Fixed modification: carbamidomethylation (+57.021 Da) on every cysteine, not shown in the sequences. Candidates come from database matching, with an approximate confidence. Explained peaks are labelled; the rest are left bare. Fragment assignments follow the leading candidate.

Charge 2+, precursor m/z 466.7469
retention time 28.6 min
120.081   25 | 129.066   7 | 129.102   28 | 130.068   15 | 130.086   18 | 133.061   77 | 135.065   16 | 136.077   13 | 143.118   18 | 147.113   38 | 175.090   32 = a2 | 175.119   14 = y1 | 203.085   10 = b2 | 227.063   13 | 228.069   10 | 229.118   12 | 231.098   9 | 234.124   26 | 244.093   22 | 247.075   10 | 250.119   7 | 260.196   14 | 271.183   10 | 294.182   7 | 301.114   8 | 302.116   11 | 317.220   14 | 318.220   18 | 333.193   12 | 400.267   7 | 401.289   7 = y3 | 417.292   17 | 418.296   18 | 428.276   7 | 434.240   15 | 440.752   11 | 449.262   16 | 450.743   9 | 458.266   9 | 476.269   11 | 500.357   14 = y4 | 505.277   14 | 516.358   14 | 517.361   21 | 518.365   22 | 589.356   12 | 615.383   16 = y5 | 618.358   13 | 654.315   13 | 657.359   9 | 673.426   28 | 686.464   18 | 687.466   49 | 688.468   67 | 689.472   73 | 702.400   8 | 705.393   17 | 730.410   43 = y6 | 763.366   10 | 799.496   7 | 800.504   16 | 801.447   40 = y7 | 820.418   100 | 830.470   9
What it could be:
1) MADDVLLR (prob. 90%)
Mods: none; Chemical formula: C39H69N11O13S; Intensity explained: 14%; Backbone bonds with an ion: 6 of 7; Observed mass: 931.479 Da

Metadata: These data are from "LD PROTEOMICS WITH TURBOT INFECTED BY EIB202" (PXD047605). Organism(s): Scophthalmus maximus. Recorded for this sample: material: liver lipid droplets; time: 48 hours post-injection; treatment: PBS injection (control). The digest was prepared with trypsin. The peptide ions were fragmented by HCD; the mass spectrometer was Q Exactive HF.